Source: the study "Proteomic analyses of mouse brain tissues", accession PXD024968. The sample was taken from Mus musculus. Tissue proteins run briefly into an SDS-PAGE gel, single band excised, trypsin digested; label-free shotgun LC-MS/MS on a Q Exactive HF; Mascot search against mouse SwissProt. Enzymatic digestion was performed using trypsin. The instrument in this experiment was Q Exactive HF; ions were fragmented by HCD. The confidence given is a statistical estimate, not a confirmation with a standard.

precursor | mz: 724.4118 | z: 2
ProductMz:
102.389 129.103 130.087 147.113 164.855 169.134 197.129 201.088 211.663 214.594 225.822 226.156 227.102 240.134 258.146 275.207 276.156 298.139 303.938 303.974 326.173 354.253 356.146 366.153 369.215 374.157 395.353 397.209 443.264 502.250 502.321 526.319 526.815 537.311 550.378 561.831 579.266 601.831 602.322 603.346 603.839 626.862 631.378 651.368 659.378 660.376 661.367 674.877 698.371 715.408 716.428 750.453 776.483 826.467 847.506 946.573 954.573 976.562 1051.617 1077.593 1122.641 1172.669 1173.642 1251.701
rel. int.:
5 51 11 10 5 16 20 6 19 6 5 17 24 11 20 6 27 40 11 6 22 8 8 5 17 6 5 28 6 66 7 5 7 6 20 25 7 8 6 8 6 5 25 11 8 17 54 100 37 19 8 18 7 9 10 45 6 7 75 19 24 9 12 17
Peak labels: 129.103 y1-H2O, 130.087 y1-NH3, 147.113 y1, 169.134 a2, 197.129 b2, 201.088 EA internal, 226.156 PK internal, 227.102 PE internal, 258.146 y2-H2O, 276.156 y2, 298.139 PEA internal, 326.173 b3, 354.253 PKK internal, 356.146 PEE internal, 369.215 a4, 397.209 b4, 502.250 y4, 561.831 y10++, 674.877 y12++, 698.371 y6, 715.408 p-H2O++, 750.453 b7, 826.467 y7, 847.506 b8, 946.573 b9, 954.573 y8, 1051.617 y9, 1172.669 b11, 1251.701 y11
Likeliest peptide: VPEAPKKPVPEEK - 99%
Mods: none | Chemical formula: C66H110N16O20 | Precursor error: +0.6 ppm | Intensity explained: 67% | Protein: Titin (Ttn, A2ASS6) | Organism: Mus musculus | Observed mass: 1446.809 Da | Order taken from the database: P10-E11